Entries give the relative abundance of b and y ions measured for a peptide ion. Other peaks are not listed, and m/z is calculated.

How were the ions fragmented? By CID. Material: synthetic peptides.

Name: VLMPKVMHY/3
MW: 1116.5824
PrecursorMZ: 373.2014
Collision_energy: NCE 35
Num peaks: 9
182.081 1 y1
213.160 11 b2
275.128 1 y4^2
339.176 3 y5^2
387.702 10 y6^2
453.222 100 y7^2
468.762 2 b8^2
509.764 45 y8^2
774.397 3 y6

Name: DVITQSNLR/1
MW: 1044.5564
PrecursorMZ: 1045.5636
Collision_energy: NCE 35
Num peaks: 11
328.187 1 b3
402.246 1 y3
429.234 2 b4
489.278 2 y4
557.293 1 b5
617.337 3 y5
644.325 2 b6
718.384 3 y6
831.468 3 y7
871.452 4 b8
930.537 100 y8

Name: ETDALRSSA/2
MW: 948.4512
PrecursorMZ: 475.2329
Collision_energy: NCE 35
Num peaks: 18
177.087 4 y2
231.098 5 b2
264.119 12 y3
267.156 1 y5^2
302.674 1 y6^2
346.124 2 b3
360.188 7 y7^2
410.712 3 y8^2
417.162 9 b4
420.220 100 y4
430.709 52 b8^2
530.246 6 b5
533.304 37 y5
604.341 8 y6
686.347 3 b6
719.368 10 y7
773.379 1 b7
860.411 2 b8

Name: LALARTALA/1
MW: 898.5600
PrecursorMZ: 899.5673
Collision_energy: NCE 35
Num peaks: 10
298.213 6 b3
369.250 6 b4
525.351 35 b5
531.325 6 y5
602.362 6 y6
626.398 13 b6
697.436 19 b7
715.446 8 y7
786.483 3 y8
810.520 100 b8

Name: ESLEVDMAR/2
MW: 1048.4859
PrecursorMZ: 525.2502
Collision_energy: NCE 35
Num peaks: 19
175.119 5 y1
217.082 2 b2
246.156 14 y2
246.615 1 y4^2
330.166 2 b3
360.671 2 y6^2
377.197 15 y3
417.213 9 y7^2
459.209 7 b4
460.729 4 y8^2
492.223 100 y4
558.277 5 b5
591.292 81 y5
673.304 2 b6
720.334 22 y6
804.344 2 b7
833.419 8 y7
875.382 2 b8
920.451 4 y8

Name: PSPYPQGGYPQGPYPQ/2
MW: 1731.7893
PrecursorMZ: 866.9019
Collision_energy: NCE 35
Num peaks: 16
244.129 2 y2
445.208 7 b4
504.245 2 y4
561.267 11 y5
670.320 7 b6
727.341 3 b7
784.362 7 b8
786.378 100 y7
947.426 96 b9
949.441 9 y8
1006.463 3 y9
1063.484 8 y10
1172.537 17 b11
1229.559 3 b12
1288.596 17 y12
1489.675 23 b14

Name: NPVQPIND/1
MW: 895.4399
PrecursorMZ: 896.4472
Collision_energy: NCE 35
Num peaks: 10
311.171 15 b3
361.172 3 y3
439.230 91 b4
458.225 100 y4
536.283 4 b5
586.283 63 y5
649.367 30 b6
685.352 7 y6
763.410 27 b7
782.404 30 y7

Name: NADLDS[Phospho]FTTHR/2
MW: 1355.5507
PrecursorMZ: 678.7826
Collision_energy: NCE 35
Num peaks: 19
301.114 9 b3
312.178 6 y2
331.174 3 y5^2
413.226 17 y3
414.198 14 b4
472.187 2 y7^2
514.273 21 y4
528.729 24 y8^2
529.225 12 b5
586.243 72 y9^2
591.727 2 b10^2
621.761 73 y10^2
661.342 100 y5
828.340 18 y6
943.367 16 y7
944.340 4 b8
1056.451 12 y8
1171.478 4 y9
1182.446 5 b10

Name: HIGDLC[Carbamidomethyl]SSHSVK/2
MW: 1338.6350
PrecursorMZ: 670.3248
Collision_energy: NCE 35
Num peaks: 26
251.150 18 b2
308.172 2 b3
333.213 6 y3
392.176 5 b7^2
423.199 12 b4
459.229 5 y8^2
470.272 6 y4
504.222 6 b9^2
536.283 8 b5
545.253 3 y10^2
547.738 21 b10^2
557.304 42 y5
597.272 18 b11^2
601.795 26 y11^2
644.336 14 y6
696.313 5 b6
783.345 3 b7
804.367 21 y7
870.377 5 b8
917.451 23 y8
1007.436 6 b9
1032.478 8 y9
1089.499 100 y10
1094.468 8 b10
1193.537 11 b11
1202.583 11 y11

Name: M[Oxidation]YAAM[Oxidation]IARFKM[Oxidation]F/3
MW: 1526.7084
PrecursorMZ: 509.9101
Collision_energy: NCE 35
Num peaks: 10
311.106 15 b2
313.122 4 y2
382.143 12 b3
408.215 4 y6^2
464.757 12 y7^2
538.275 8 y8^2
573.794 54 y9^2
608.304 8 b10^2
609.312 100 y10^2
690.844 19 y11^2